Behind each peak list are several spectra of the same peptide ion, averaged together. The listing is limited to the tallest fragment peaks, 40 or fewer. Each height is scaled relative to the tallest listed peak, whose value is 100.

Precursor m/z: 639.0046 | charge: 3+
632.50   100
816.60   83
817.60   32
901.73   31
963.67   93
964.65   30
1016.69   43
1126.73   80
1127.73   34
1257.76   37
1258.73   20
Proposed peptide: LSLTNEMYFAITLDRK [probable]
Modifications: none | Theoretical neutral mass: 1913.9921 Da | Backbone bonds with an ion: 6 of 15 | Residues whose order the peaks leave open: S2-E6, A10-I11, T12-K16
Explained peaks: 632.50 y5 | 816.60 y7 +AI | 963.67 y8 +F | 1126.73 y9 +Y | 1257.76 y10 +M | 901.73 y15++ | 817.60 y7 isotope | 964.65 y8 isotope | 1127.73 y9 isotope | 1258.73 y10 isotope

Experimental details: Species: Zea mays. Fragmentation | HCD. Low-resolution MS/MS; allow 0.5 m/z on fragment masses.